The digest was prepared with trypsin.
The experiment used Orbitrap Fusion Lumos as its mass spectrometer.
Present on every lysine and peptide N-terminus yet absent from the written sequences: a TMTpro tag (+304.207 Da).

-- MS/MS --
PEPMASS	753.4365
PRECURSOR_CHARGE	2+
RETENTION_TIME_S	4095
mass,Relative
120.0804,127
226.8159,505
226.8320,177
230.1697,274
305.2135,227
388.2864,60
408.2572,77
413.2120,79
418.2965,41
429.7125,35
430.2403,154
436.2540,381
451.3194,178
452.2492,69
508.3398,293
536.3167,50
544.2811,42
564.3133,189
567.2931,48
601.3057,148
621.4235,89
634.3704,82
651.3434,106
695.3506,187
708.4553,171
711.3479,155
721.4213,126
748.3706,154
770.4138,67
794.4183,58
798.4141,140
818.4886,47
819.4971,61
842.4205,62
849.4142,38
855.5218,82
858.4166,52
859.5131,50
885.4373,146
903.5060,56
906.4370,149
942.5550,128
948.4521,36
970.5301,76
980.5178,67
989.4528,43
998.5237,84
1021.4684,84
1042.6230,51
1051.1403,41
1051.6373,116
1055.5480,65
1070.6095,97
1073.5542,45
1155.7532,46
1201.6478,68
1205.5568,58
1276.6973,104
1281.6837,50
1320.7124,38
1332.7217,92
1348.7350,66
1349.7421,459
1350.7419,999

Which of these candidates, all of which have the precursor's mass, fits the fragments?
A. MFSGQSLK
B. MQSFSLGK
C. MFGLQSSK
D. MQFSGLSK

Best fit: B
Tally of matched b and y ions: 4 for A, 14 for B, 4 for C and 8 for D.

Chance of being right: 99%
Interpreted peaks: 120.08 (imm. F); 305.21 (tag ion); 408.26 (a1); 436.25 (b1); 451.32 (y1); 508.34 (y2); 536.32 (a2); 564.31 (b2); 621.42 (y3); 651.34 (b3); 708.46 (y4); 770.41 (a4); 798.41 (b4); 855.52 (y5); 885.44 (b5); 942.56 (y6); 970.53 (a6); 980.52 (b6-H2O); 998.52 (b6); 1055.55 (b7); 1070.61 (y7)